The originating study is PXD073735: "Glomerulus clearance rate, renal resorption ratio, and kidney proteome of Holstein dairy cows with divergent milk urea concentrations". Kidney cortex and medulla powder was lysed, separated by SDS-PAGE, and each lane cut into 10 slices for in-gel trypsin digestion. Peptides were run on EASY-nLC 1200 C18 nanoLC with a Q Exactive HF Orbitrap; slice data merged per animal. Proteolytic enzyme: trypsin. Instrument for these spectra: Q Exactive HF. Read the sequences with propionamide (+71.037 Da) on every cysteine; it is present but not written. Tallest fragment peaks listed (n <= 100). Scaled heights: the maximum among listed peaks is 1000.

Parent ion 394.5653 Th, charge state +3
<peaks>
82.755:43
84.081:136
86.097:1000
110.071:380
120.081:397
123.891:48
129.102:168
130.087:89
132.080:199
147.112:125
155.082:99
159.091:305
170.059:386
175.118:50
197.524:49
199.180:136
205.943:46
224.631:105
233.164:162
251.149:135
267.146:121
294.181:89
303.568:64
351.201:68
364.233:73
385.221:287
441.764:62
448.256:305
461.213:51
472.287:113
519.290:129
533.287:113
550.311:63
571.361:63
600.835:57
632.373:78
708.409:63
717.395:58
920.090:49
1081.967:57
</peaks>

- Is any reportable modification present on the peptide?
  None to report.

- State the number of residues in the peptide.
  Number of residues: 10.

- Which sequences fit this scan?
  WLIHLAPGFK
Match confidence: 0.99

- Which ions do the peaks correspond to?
  * 147.112 = y1
* 294.181 = y2
* 351.201 = y3
* 448.256 = y4
* 224.631 = y4(2+)
* 519.290 = y5
* 632.373 = y6
* 385.221 = y7(2+)
* 441.764 = y8(2+)
* 550.311 = b4
* 129.102 = y1-18
* 130.087 = y1-17
* 155.082 = internal PG
* 251.149 = internal IH
* 364.233 = internal LIH
* 84.081 = imm(K-17)
* 86.097 = imm(L/I)
* 110.071 = imm(H)
* 120.081 = imm(F)
* 159.091 = imm(W)